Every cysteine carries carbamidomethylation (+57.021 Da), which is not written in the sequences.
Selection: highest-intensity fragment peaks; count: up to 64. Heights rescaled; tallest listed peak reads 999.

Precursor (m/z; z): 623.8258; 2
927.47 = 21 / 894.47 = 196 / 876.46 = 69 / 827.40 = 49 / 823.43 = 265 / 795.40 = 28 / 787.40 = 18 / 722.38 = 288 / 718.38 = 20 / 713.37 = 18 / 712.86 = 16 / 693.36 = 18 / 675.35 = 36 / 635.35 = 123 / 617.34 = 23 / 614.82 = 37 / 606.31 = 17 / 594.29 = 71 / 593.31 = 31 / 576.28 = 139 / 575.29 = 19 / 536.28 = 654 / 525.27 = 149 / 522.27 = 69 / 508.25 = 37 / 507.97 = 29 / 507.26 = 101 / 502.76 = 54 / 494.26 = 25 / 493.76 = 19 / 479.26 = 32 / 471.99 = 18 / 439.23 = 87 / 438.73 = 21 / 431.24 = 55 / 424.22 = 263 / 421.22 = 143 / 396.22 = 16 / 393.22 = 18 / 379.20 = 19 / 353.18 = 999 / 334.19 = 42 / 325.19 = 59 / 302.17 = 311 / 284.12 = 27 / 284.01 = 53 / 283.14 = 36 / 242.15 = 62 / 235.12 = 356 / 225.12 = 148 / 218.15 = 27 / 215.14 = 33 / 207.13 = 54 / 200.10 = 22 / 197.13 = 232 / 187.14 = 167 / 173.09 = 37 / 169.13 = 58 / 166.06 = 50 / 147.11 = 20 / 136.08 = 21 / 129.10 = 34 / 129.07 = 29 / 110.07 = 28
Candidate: (-17.03)-QLQATSVPHPVS (firm)
Modifications: cyclisation to pyroglutamate on the N-terminus
Molecular formula: C55H87N15O18
Calculated monoisotopic mass: 1245.6354 Da
Precursor mass error: +1.4 ppm
Matched intensity: 80%
Bonds covered: 8 of 11
From protein: Aurora kinase A (AURKA, O14965)
Protein positions: 78-89
Species: Homo sapiens
Precursor neutral mass: 1245.637 Da
Fragment assignments:
110.07,immonium H
173.09,internal-AT
197.13,a2
200.10,internal-QA
207.13,internal-PH-CO
225.12,b2
235.12,internal-PH
242.15,internal-LQ
302.17,y3
325.19,a3
334.19,internal-VPH
353.18,b3
396.22,a4
421.22,y4-H2O
424.22,b4
431.24,internal-VPHP
438.73,y9-H2O(2+)
439.23,y4
502.76,y10-H2O(2+)
507.26,b5-H2O
525.27,b5
536.28,y5
594.29,b6-H2O
614.82,precursor-H2O(2+)
617.34,y6-H2O
635.35,y6
693.36,b7-H2O
722.38,y7
823.43,y8
876.46,y9-H2O
894.47,y9
927.47,b9-H2O

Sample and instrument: Sample species: Homo sapiens. Fragmentation technique: HCD.